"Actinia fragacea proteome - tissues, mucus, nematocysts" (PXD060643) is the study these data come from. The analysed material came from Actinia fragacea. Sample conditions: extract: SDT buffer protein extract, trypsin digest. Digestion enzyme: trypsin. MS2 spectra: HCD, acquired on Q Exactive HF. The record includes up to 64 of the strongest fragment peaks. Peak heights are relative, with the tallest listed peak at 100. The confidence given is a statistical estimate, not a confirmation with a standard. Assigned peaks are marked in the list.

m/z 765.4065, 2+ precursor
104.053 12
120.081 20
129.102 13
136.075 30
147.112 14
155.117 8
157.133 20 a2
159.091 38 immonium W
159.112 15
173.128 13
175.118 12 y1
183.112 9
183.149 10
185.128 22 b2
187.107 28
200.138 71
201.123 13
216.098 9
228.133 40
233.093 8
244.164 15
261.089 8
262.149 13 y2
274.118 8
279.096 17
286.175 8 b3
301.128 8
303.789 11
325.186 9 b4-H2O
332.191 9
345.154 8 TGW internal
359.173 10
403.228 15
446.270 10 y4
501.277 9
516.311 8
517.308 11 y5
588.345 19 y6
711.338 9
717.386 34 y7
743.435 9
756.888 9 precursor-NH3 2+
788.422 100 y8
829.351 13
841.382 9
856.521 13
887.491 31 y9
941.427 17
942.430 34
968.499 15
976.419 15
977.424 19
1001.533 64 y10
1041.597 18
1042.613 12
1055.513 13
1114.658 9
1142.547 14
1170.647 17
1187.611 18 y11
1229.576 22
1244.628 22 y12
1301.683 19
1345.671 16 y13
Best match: ALTGWNVAEAAAISR (confidence 0.99)
Modified residues: none
Precursor mass error: -0.9 ppm
Explained intensity: 40%
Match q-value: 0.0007
Protein match: Acyl-coenzyme A oxidase (LOC116288718, A0A6P8HFP9)
Precursor neutral mass: 1528.798 Da
Residues whose order the peaks leave open: A1-L2, A12-I13